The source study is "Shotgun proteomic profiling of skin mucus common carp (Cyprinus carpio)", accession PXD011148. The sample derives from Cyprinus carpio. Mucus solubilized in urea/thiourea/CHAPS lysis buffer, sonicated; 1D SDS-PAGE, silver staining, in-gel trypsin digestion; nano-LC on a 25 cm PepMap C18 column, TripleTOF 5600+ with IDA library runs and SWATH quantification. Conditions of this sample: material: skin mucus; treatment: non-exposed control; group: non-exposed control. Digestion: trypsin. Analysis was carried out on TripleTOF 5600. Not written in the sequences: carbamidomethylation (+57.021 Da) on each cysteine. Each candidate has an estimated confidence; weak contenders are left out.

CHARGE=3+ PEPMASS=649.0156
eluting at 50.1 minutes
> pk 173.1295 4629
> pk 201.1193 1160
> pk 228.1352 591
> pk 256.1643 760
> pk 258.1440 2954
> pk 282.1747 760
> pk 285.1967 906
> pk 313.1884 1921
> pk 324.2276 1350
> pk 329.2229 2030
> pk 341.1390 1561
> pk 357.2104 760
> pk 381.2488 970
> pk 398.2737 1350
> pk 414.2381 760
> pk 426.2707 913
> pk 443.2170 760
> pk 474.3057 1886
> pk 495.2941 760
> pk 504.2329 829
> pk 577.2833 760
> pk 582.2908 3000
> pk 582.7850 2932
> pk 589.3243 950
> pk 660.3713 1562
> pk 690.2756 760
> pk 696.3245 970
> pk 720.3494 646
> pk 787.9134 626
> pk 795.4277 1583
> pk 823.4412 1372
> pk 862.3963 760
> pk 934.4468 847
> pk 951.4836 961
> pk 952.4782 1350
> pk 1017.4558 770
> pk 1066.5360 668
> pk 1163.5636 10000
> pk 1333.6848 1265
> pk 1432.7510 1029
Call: SLGVGVVGLPDQYADGKAAK (confidence 99%)
Mass error: -3.4 ppm | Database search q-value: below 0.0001 | Observed mass: 1944.025 Da | Order not fixed by the main ion series: S1-G3, G8-L9, G16-K20
Assigned peaks: {"474.3057": "y5", "589.3243": "y6", "660.3713": "y7", "823.4412": "y8", "951.4836": "y9", "1066.5360": "y10", "1163.5636": "y11", "582.2908": "y11^2", "1333.6848": "y13", "1432.7510": "y14", "258.1440": "b3", "357.2104": "b4", "414.2381": "b5", "934.4468": "y9-NH3", "495.2941": "b6-H2O", "173.1295": "a2", "256.1643": "internal VGV", "313.1884": "internal GVGV", "690.2756": "internal PDQYAD"}